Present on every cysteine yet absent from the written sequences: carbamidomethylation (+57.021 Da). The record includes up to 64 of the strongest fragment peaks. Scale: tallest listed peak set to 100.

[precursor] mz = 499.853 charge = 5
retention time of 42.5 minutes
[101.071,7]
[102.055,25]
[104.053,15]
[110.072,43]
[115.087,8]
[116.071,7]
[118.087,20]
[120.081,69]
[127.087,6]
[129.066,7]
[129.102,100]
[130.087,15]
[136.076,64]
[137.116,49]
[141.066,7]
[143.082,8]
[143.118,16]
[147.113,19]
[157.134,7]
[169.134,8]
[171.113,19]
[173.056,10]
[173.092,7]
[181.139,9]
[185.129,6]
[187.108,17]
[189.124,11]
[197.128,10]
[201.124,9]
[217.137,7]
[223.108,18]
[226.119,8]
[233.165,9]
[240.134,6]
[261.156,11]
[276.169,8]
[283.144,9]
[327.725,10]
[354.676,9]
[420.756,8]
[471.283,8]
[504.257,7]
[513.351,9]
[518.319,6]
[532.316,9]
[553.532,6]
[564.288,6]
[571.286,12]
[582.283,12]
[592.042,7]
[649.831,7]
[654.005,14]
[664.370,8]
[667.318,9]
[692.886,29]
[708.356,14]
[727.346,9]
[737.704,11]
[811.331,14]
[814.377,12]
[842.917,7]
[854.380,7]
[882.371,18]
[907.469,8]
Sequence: IGN[+0.9840]SYFKEEKYKDAIHFYNK (toss-up, 60%) or IGNSYFKEEKYKDAIHFYNK as its M+1 isotope (long shot, 30%)
Observed mass: 2494.229 Da
Assigned peaks (first sequence): 147.113 (y1 +K); 261.156 (y2 +N); 571.286 (y4 +FY); 708.356 (y5 +H); 354.676 (y5++); 504.257 (y8++ +DAI); 649.831 (y10++ +YK); 842.917 (y13++ +EEK); 654.005 (y15+++ +FK); 171.113 (b2 +IG); 129.102 (y1-H2O); 130.087 (y1-NH3); 143.118 (a2); 102.055 (E immonium); 110.072 (H immonium); 120.081 (F immonium); 136.076 (Y immonium)

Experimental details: Organism: Homo sapiens. SILAC-labelled cell lysates mixed, limited proteolysis with proteinase K followed by trypsin (double digestion) or trypsin only (single digestion); bottom-up LC-MS/MS on a Q Exactive, three technical injections per biological replicate. Experimental condition: strain: MCF-7; material: cell lysate; method: SILAC, Q Exactive; silac pair: MCF-7 vs MCF-7 control. Digestion was done with trypsin. Acquired with HCD fragmentation.